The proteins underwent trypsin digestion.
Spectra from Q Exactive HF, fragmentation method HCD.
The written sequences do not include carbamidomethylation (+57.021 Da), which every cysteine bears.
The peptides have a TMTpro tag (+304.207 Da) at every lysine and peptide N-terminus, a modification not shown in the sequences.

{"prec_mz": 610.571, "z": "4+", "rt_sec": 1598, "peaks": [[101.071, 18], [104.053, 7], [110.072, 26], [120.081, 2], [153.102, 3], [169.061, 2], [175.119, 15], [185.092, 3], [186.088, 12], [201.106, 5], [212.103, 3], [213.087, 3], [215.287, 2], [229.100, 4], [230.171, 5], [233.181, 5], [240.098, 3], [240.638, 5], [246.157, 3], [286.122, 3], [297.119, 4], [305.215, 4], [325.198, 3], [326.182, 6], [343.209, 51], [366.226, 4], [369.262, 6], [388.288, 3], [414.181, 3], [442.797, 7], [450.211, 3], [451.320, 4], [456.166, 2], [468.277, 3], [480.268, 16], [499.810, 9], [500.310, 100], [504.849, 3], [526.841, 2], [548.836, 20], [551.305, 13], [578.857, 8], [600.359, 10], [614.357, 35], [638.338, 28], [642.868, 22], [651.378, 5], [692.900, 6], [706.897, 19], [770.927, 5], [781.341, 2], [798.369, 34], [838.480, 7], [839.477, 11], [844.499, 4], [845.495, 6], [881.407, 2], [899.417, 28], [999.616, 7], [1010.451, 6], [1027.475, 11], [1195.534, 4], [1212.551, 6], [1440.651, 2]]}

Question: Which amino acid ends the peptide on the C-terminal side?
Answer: R (arginine).

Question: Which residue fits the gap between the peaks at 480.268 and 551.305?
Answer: The spacing of 71.037 matches alanine (A), whose residue mass is 71.037.

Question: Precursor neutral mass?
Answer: 2438.255 Da, from (m/z − 1.00728) × 4.

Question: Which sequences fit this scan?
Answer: KFDPMGQQTCSAHPAR
Reliability: almost certain, 99%
Other candidates: none close

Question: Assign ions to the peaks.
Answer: Imm-Q at 101.071, Imm-M at 104.053, Imm-H at 110.072, Imm-F at 120.081, y1 at 175.119, internal DP-CO at 185.092, internal GQ at 186.088, internal PM-CO at 201.106, internal DP at 213.087, internal PM at 229.100, y4++ at 240.638, y2 at 246.157, internal PMG at 286.122, intact tag at 305.215, y3-H2O at 325.198, y3-NH3 at 326.182, y3 at 343.209, b1++ at 369.262, internal PMGQ at 414.181, b2++ at 442.797, y8++ at 450.211, internal CSAH at 456.166, y4 at 480.268, b3++ at 500.310, b4++ at 548.836, y5 at 551.305, b5++ at 614.357, y6 at 638.338, b6++ at 642.868, b7++ at 706.897, b8++ at 770.927, y7-NH3 at 781.341, y7 at 798.369, y8-H2O at 881.407, y8 at 899.417, b3 at 999.616, y9-NH3 at 1010.451, y9 at 1027.475, y11-NH3 at 1195.534, y11 at 1212.551, y13 at 1440.651

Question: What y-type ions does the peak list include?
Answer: y1, y2, y3, y4, y5, y6, y7, y8, y9, y11 and y13.